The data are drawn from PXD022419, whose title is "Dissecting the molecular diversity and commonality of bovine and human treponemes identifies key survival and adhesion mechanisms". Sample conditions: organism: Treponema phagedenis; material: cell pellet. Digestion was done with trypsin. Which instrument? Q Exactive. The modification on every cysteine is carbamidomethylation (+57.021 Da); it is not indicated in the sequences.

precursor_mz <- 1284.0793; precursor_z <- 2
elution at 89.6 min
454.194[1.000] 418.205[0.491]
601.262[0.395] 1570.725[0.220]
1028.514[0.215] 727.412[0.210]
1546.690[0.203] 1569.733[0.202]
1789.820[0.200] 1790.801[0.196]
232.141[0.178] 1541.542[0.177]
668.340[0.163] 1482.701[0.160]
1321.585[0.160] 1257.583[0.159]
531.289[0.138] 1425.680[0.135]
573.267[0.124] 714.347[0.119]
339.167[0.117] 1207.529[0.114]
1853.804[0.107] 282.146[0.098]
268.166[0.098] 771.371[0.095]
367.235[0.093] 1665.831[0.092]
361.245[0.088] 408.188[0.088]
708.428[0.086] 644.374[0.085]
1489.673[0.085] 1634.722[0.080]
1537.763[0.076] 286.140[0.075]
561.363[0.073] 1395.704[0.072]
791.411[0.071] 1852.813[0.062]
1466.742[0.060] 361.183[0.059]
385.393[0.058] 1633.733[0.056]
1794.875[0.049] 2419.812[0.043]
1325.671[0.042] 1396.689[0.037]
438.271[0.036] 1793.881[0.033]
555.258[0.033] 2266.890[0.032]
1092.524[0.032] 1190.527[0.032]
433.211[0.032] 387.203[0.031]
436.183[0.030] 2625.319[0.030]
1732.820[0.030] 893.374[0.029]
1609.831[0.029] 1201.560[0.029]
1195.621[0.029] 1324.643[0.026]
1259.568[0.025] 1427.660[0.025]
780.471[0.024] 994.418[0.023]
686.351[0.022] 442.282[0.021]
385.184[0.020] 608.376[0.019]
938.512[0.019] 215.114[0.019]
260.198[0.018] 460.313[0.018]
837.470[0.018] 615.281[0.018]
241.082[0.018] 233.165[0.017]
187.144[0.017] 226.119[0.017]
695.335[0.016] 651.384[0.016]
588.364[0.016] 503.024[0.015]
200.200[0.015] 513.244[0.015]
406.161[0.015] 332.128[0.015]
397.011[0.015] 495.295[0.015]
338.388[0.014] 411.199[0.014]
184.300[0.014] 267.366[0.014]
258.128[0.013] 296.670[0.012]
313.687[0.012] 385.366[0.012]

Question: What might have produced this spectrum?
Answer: (pyro)-QGLGDFIGYSGPAGGDWDM(ox)LIGEGR
Posterior probability: 0.99

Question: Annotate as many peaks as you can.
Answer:
232.141 → y2
361.183 → y3
418.205 → y4
531.289 → y5
644.374 → y6
791.411 → y7
1092.524 → y9
1321.585 → y12
1489.673 → y14
1546.690 → y15
1633.733 → y16
1853.804 → y18
282.146 → b3
339.167 → b4
454.194 → b5
601.262 → b6
714.347 → b7
771.371 → b8
215.114 → y2-NH3
727.412 → y7-CH4SO
1028.514 → y9-CH4SO
1257.583 → y12-CH4SO
1425.680 → y14-CH4SO
1482.701 → y15-CH4SO
1569.733 → y16-CH4SO
1789.820 → y18-CH4SO
436.183 → b5-H2O
573.267 → a6
686.351 → a7
226.119 → internal-GPA
286.140 → internal-LGD
433.211 → internal-LGDF
1570.725 → y16-CH4SO isotope